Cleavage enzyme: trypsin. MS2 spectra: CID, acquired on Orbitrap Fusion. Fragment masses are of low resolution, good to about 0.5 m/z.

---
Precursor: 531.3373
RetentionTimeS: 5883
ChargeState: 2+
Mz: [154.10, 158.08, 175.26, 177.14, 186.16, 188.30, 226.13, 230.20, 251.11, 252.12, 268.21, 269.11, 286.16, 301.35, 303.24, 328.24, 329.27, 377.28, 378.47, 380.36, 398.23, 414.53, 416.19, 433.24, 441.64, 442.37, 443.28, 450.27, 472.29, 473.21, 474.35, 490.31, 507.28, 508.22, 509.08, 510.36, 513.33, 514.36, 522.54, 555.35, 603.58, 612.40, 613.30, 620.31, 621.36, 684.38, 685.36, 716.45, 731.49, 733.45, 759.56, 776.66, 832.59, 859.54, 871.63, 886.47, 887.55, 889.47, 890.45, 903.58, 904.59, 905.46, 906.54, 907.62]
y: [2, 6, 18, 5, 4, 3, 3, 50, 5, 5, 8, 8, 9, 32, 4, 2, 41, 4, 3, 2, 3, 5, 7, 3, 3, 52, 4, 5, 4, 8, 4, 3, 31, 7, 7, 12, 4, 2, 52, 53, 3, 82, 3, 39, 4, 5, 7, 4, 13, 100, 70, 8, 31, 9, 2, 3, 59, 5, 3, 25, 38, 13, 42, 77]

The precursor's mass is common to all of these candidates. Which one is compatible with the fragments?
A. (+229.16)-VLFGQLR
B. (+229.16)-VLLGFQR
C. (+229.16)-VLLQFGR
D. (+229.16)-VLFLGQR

B ((+229.16)-VLLGFQR). Tally of matched b and y ions: 8 for A, 12 for B, 8 for C and 9 for D.

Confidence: 99%
Fragment annotation: 175.26: y1, 303.24: y2, 450.27: y3, 507.28: y4, 620.31: y5, 733.45: y6, 329.27: b1, 442.37: b2, 555.35: b3, 612.40: b4, 759.56: b5, 887.55: b6, 158.08: y1-NH3, 286.16: y2-NH3, 433.24: y3-NH3, 490.31: y4-NH3, 716.45: y6-NH3, 301.35: a1, 731.49: a5, 859.54: a6, 522.54: precursor-H2O++, 443.28: b2 M+1, 508.22: y4 M+1, 613.30: b4 M+1, 621.36: y5 M+1